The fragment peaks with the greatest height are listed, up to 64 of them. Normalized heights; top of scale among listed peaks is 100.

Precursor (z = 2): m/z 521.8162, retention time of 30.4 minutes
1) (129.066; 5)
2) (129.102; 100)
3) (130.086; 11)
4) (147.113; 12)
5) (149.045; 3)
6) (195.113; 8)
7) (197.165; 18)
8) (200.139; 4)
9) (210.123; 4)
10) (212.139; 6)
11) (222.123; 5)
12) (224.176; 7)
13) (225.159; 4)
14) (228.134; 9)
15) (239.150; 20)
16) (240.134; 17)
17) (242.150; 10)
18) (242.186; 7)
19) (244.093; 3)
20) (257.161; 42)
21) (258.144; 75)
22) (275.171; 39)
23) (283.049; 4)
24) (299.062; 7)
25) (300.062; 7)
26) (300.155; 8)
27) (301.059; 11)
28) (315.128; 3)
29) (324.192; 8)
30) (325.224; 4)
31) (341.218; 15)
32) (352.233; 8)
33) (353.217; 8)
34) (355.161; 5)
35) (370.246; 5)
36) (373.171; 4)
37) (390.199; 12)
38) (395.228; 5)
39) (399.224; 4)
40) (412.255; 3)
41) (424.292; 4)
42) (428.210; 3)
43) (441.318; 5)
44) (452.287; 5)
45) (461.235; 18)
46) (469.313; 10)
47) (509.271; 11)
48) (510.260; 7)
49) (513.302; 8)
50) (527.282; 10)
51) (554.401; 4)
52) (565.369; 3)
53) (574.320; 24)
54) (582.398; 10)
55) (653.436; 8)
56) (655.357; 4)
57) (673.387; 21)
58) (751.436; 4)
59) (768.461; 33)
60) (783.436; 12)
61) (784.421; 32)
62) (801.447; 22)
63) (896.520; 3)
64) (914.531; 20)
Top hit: KIQVLADQK, 99%
Molecular formula: C46H83N13O14
Monoisotopic mass: 1041.6182 Da
Precursor mass error: -0.4 ppm
Intensity explained: 78%
Backbone bonds with an ion: 8 of 8
Protein: Trafficking kinesin-binding protein 2 (TRAK2, O60296)
Residues: 510-518
Taxon: Homo sapiens
Precursor neutral mass: 1041.618 Da
Residues whose order the peaks leave open: none
Marked peaks:
129.102  y1-H2O
258.144  y2-NH3
257.161  y2-H2O
275.171  y2
768.461  b7
784.421  y7-NH3
574.320  y5
801.447  y7
673.387  y6
914.531  y8
461.235  y4
341.218  IQV internal
147.113  y1
390.199  y3
783.436  y7-H2O
130.086  y1-NH3
242.150  IQ internal
582.398  b5
469.313  b4
228.134  QV internal
352.233  b3-H2O
300.155  LAD internal
513.302  p-NH3(2+)
653.436  b6
353.217  b3-NH3
242.186  b2
224.176  b2-H2O
370.246  b3
441.318  a4
452.287  b4-NH3
399.224  VLAD internal
751.436  b7-NH3
225.159  b2-NH3
554.401  a5
200.139  QV-CO internal
373.171  y3-NH3
412.255  QVLA internal
315.128  ADQ internal
244.093  DQ internal
565.369  b5-NH3
896.520  b8

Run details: The sample originates from Homo sapiens. For digestion, trypsin was used. Fragmentation method: HCD.